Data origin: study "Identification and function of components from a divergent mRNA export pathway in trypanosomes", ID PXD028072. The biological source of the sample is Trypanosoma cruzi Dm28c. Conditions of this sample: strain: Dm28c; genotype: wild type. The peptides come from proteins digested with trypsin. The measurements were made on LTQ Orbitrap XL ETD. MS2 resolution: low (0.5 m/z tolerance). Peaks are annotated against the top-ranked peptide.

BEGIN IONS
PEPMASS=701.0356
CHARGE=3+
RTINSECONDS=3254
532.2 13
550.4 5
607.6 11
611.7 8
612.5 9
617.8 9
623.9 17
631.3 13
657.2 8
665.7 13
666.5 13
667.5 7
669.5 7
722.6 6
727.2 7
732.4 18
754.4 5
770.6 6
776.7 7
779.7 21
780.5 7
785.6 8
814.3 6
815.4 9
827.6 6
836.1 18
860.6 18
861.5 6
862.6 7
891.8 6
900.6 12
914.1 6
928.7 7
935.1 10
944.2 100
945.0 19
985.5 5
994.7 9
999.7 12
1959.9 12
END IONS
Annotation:
  532.2 y5
  631.3 y6
  732.4 y7
  860.6 y8
  665.7 y12++
  722.6 y13++
  779.7 y14++
  836.1 y15++
  900.6 y16++
  944.2 y17++
  994.7 y18++
  785.6 b14++
  770.6 y14-H2O++
  935.1 y17-H2O++
  623.9 y17-H2O+++
  985.5 y18-H2O++
  754.4 b7-NH3
  612.5 b11-H2O++
  776.7 b14-H2O++
  861.5 y8 isotope
ID: LTSELNIGHYLQTVNAAEK (very high)
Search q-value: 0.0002
From protein: Uncharacterized protein (TCDM_14147, V5AVE3)
Residues: 110-128
Taxon: Trypanosoma cruzi
Observed mass: 2100.085 Da
Order taken from the database: G8-L11, N15-K19